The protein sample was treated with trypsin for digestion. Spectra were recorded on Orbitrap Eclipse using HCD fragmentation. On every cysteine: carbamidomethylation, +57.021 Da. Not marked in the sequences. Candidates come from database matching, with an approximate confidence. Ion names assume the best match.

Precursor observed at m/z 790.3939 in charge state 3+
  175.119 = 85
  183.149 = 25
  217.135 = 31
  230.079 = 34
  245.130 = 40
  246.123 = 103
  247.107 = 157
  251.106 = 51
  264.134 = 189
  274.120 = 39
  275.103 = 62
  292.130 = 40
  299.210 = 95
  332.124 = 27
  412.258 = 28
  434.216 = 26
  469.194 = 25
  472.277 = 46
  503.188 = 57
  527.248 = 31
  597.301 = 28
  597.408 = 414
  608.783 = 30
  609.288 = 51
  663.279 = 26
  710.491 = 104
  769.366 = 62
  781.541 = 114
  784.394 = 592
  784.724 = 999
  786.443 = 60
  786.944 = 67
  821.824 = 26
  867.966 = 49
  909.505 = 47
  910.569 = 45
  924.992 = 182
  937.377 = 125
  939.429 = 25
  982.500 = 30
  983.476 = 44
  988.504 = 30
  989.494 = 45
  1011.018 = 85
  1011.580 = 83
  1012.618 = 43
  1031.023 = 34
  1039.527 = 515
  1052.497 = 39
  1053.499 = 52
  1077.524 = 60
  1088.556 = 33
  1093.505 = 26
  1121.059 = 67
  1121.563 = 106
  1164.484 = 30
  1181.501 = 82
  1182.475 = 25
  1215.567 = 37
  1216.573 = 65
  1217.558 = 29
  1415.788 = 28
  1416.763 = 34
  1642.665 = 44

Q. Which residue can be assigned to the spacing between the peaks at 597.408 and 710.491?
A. A gap of 113.083 fits leucine or isoleucine (L/I), residue mass 113.084.

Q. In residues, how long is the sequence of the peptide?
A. It contains 20 residues.

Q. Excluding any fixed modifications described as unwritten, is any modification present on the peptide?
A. None.

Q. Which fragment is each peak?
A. y1 175.119, int PF-CO 217.135, int DN 230.079, int PF 245.130, a2 264.134, b2-H2O 274.120, b2-NH3 275.103, b2 292.130, y5²⁺ 299.210, b3-NH3 332.124, int NYR 434.216, b8-NH3²⁺ 469.194, b5-H2O 503.188, y5 597.408, y6 710.491, y7 781.541, precursor-H2O³⁺ 784.394, precursor-NH3³⁺ 784.724, y13²⁺ 786.443, y13²⁺ iso1 786.944, b14-NH3²⁺ 821.824, y14²⁺ 867.966, y8 910.569, y15²⁺ 924.992, b8-NH3 937.377, y16²⁺ 982.500, y17²⁺ 1011.018, y18-NH3²⁺ 1031.023, y18²⁺ 1039.527, y19²⁺ 1121.059, y19²⁺ iso1 1121.563, b10-NH3 1181.501, y12 1415.788, b14-NH3 1642.665

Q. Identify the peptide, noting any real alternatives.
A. QYGGDNYRPFCTEALPLLVR (firm, 99%)